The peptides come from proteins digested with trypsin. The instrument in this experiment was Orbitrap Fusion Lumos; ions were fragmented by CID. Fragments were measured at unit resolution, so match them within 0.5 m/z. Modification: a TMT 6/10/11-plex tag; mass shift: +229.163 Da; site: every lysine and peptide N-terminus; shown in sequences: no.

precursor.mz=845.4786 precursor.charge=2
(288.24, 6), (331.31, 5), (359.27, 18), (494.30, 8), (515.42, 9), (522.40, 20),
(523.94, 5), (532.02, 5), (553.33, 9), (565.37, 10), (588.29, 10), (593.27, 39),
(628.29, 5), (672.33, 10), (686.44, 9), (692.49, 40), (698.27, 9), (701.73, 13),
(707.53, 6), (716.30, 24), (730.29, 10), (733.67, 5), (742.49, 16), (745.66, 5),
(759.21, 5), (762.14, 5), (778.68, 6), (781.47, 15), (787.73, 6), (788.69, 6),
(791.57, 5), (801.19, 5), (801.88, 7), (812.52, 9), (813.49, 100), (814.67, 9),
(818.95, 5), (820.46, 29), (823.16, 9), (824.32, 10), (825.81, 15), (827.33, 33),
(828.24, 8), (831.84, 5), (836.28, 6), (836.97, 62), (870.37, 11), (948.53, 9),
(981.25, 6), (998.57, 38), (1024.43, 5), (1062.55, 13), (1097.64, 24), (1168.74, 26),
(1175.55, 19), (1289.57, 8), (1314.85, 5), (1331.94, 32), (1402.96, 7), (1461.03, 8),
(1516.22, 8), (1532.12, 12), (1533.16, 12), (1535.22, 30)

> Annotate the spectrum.
288.24: y2
515.42: y4
628.29: y5
742.49: y6
998.57: y8
1097.64: y9
1168.74: y10
1331.94: y11
359.27: b1
522.40: b2
593.27: b3
692.49: b4
820.46: b5
948.53: b6
1062.55: b7
1175.55: b8
1289.57: b9
1402.96: b10
1314.85: y11-NH3
331.31: a1
494.30: a2
565.37: a3
836.97: precursor-H2O^2

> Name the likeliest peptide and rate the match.
EYAVQQNINILR
Confidence: almost certain
Other contenders: n/a

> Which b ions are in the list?
b1, b2, b3, b4, b5, b6, b7, b8, b9 and b10.

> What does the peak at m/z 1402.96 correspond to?
At m/z 1402.96 the ion is b10, which denotes the first 10 residues (EYAVQQNINI), charge 1+.